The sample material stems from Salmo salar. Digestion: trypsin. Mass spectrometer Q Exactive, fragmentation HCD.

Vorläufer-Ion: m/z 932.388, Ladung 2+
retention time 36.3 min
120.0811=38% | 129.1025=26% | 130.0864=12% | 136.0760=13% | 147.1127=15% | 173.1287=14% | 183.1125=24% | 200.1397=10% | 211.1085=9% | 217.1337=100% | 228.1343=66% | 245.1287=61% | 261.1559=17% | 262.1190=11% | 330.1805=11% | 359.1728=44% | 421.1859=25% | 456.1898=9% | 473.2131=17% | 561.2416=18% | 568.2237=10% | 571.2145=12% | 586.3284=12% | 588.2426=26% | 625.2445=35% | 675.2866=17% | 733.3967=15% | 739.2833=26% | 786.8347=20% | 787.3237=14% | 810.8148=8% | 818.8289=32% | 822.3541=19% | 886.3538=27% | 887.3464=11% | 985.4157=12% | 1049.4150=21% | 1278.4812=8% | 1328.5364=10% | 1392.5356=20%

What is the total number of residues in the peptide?
It contains 15 residues.

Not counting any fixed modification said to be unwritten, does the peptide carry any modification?
Yes. To report: oxidation on M12 and carbamidomethylation on C13.

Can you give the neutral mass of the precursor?
1862.761 Da, the result of (m/z minus 1.00728) times 2.

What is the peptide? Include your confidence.
1. INPFNNDYFNGM[+15.9949]C[+57.0215]NK	firm, 99%

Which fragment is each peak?
* 120.0811 = imm. F
* 129.1025 = y(1)-H2O
* 130.0864 = y(1)-NH3
* 136.0760 = imm. Y
* 147.1127 = y(1)
* 200.1397 = a(2)
* 211.1085 = b(2)-NH3
* 217.1337 = internal-PF-CO
* 228.1343 = b(2)
* 245.1287 = internal-PF
* 261.1559 = y(2)
* 262.1190 = internal-FN
* 359.1728 = internal-NPF
* 421.1859 = y(3)
* 473.2131 = internal-NPFN
* 561.2416 = y(5)-CH4SO
* 568.2237 = y(4)
* 588.2426 = internal-PFNND
* 625.2445 = y(5)
* 675.2866 = y(6)-CH4SO
* 739.2833 = y(6)
* 786.8347 = y(13)-CH4SO 2+
* 818.8289 = y(13) 2+
* 822.3541 = y(7)-CH4SO
* 886.3538 = y(7)
* 985.4157 = y(8)-CH4SO
* 1049.4150 = y(8)
* 1278.4812 = y(10)
* 1328.5364 = y(11)-CH4SO
* 1392.5356 = y(11)

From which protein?
Complement component C9 (c9, A0A1S3LT49), residues 174 to 188.

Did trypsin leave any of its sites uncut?
No site was missed.

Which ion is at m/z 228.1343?
m/z 228.1343 corresponds to b(2), i.e. the first 2 residues (IN), charge 1+.